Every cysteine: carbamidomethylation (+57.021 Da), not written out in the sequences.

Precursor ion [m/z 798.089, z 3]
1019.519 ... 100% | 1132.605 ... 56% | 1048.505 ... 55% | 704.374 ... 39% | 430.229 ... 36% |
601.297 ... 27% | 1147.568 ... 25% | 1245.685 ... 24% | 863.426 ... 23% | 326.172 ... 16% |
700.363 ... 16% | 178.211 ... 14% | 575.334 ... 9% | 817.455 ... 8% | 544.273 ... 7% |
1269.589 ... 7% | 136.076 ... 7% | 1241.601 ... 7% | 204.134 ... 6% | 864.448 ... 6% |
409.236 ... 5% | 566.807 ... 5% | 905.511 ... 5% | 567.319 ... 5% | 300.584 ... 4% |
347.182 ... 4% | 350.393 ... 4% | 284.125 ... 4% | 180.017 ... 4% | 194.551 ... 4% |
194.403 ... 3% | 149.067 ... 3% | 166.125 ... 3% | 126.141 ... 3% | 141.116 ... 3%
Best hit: HINPIELSDILVGQYVGNPEGK - 99%
Mods: none; Elemental formula: C107H170N28O34; Calculated mass: 2391.2434 Da; Cleavages seen: 13 of 21; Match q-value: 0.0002; Protein: Glucose-6-phosphate 1-dehydrogenase (LOC113501060, A0A7E5WBQ7); Organism: Trichoplusia ni
Interpreted peaks: y2 at 204.134, y4 at 430.229, y5 at 544.273, y6 at 601.297, y7 at 700.363, y8 at 863.426, y10 at 1048.505, y11 at 1147.568, b5 at 575.334, b6 at 704.374, b7 at 817.455, b7^2 at 409.236, b9 at 1019.519, b10 at 1132.605, b10^2 at 566.807, b11 at 1245.685, b3-18 at 347.182, PEG internal at 284.125, immonium Y at 136.076

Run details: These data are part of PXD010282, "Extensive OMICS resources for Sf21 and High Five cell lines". The study's record names Spodoptera frugiperda and Trichoplusia ni. The sample: strain: High Five; material: cells; extract: tryptic peptides, high pH reversed-phase prefractionated; method: MaxQuant Andromeda peak list, HCD FTMS. The proteins had been digested by trypsin. Where isotope peaks gave a fragment's charge, it was converted to its singly charged m/z.